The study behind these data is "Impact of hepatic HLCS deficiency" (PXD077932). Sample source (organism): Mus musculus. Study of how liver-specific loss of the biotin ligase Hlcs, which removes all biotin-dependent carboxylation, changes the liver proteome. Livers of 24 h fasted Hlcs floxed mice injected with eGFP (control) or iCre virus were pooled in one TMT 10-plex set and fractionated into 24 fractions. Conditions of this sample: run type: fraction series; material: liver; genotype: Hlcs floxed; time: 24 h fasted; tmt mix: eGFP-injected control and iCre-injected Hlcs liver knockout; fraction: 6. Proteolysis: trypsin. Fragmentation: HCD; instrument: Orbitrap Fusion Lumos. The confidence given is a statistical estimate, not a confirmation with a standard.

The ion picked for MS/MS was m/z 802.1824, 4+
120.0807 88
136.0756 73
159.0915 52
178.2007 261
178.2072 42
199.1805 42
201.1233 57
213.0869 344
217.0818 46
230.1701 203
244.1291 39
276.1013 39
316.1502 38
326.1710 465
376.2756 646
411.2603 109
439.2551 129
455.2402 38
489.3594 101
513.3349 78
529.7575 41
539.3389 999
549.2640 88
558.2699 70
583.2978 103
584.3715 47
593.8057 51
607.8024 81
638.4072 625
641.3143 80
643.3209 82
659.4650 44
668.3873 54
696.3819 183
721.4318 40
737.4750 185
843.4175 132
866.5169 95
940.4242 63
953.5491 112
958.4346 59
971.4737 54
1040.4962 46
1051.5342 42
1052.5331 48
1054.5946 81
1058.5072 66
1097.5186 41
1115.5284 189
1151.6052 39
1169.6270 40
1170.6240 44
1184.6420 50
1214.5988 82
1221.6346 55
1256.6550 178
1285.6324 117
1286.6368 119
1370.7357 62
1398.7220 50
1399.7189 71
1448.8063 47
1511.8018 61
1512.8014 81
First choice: GLFHGAIM[+15.9949]QSGVALLPDLISDTSEVVYK[+229.1629] - 99%
Modified residues: oxidation on M8 and a TMT 6/10/11-plex tag on K28; Chemical formula: C142[13C]4H234N33[15N]O44S; Monoisotopic mass: 3204.6943 Da; Error: +1.9 ppm; Explained intensity: 85%; Cleavages seen: 20 of 27; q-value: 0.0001; Protein's organism: Mus musculus; Order taken from the database: G1-H4, G5-A6, P16-I19
Matched peaks:
376.2756 y1
539.3389 y2
638.4072 y3
737.4750 y4
866.5169 y5
953.5491 y6
1054.5946 y7
1169.6270 y8
1256.6550 y9
455.2402 b4
583.2978 b6
696.3819 b7
843.4175 b8
971.4737 b9
1058.5072 b10
529.7575 b10^2+
1115.5284 b11
558.2699 b11^2+
1214.5988 b12
607.8024 b12^2+
1285.6324 b13
643.3209 b13^2+
1398.7220 b14
1511.8018 b15
1151.6052 y8-18
1040.4962 b10-18
1051.5342 b11-64
1097.5186 b11-18
549.2640 b11-18^2+
1221.6346 b13-64
668.3873 a7
201.1233 int(IS)
213.0869 int(PD)
217.0818 int(DT)
244.1291 int(SGV)
276.1013 int(M[+15.9949]Q)
316.1502 int(ISD)
326.1710 int(LPD)
439.2551 int(LLPD)
641.3143 int(PDLISD)
120.0807 imm. F
136.0756 imm. Y
230.1701 tag ion
1052.5331 b11-64 isotope
1170.6240 y8 isotope
1286.6368 b13 isotope
1399.7189 b14 isotope
1512.8014 b15 isotope